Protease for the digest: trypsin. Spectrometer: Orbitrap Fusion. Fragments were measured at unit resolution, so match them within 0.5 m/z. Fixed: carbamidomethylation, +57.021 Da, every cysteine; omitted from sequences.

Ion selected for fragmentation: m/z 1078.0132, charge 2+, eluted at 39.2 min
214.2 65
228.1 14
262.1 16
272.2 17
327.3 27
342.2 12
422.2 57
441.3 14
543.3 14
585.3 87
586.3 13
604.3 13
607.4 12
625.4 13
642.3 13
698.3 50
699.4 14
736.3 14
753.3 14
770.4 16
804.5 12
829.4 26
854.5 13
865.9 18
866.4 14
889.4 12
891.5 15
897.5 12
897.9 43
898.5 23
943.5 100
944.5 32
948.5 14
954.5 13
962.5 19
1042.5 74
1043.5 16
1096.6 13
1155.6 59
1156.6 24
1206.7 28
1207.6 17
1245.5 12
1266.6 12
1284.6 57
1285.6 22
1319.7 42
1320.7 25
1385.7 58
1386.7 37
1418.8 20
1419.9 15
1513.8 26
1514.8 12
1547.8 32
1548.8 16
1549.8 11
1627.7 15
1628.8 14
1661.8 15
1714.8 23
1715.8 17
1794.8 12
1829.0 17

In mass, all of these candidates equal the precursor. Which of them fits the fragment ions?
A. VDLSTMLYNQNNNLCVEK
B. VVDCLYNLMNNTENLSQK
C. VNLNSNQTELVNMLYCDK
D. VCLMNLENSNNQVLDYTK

It's C: VNLNSNQTELVNMLYCDK.

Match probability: 99%
Peak assignments: y(7) 943.5, y(4) 585.3, y(8) 1042.5, b(2) 214.2, y(9) 1155.6, y(11) 1385.7, y(10) 1284.6, y(3) 422.2, y(5) 698.3, y(11) iso1 1386.7, y(7) iso1 944.5, b(3) 327.3, y(12) 1513.8, y(6) 829.4, y(9) iso1 1156.6, y(14) 1714.8, y(10) iso1 1285.6, y(16)-H2O++ 962.5, y(15) 1829.0, y(2) 262.1, b(7) 770.4, y(8) iso1 1043.5, y(13) 1627.7, b(7)-NH3 753.3, y(5) iso1 699.4, b(4) 441.3, y(13) iso1 1628.8, b(10)-NH3 1096.6, y(4) iso1 586.3, b(8)-NH3 854.5, b(6) 642.3, b(6)-NH3 625.4, y(10)-H2O 1266.6, y(12) iso1 1514.8